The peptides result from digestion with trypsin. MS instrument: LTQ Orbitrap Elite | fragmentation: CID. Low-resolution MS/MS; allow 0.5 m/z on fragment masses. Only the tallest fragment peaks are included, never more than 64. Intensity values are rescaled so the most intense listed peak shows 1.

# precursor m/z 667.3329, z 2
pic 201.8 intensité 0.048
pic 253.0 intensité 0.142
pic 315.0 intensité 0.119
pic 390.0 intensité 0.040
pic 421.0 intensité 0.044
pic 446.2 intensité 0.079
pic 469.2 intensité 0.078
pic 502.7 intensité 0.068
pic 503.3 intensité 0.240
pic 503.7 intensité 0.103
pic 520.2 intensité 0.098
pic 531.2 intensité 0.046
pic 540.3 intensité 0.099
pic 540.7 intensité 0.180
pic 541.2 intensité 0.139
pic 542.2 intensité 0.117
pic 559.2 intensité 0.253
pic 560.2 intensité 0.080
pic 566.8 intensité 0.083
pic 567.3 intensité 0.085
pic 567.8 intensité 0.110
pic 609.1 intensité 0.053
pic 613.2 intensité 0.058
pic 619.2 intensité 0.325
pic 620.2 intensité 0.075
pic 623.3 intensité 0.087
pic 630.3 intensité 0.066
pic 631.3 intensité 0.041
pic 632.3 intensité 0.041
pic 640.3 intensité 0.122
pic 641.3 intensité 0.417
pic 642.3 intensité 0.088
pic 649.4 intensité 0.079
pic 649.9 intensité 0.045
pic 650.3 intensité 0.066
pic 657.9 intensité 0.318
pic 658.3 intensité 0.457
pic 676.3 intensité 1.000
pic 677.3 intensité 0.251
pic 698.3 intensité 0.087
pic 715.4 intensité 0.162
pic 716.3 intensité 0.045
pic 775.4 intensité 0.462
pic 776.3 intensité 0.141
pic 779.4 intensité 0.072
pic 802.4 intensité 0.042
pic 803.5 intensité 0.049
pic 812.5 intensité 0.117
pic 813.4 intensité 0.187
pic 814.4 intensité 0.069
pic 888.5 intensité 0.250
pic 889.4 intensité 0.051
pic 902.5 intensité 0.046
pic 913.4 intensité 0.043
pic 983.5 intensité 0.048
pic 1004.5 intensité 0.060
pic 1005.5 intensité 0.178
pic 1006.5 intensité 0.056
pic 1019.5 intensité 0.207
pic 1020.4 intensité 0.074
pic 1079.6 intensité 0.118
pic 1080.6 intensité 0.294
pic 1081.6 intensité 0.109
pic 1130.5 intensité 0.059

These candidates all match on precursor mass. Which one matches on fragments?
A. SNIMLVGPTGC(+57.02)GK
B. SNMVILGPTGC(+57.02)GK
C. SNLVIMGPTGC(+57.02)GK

SNIMLVGPTGC(+57.02)GK, listed as A. Matches (b and y ions) = 16 for A, 11 for B and 12 for C.

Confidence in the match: high
Labelled peaks: b3 315.0; y4 421.0; b4 446.2; a5 531.2; b5-H2O 541.2; b5 559.2; b5 isotope 560.2; y11++ 567.3; y6 619.2; y6 isotope 620.2; a6 630.3; b6-H2O 640.3; b6-NH3 641.3; b6-NH3 isotope 642.3; parent-H2O++ 658.3; y7 676.3; y7 isotope 677.3; b7-NH3 698.3; b7 715.4; b7 isotope 716.3; y8 775.4; y8 isotope 776.3; b8 812.5; y9 888.5; y9 isotope 889.4; b9 913.4; y10 1019.5; y10 isotope 1020.4; b11 1130.5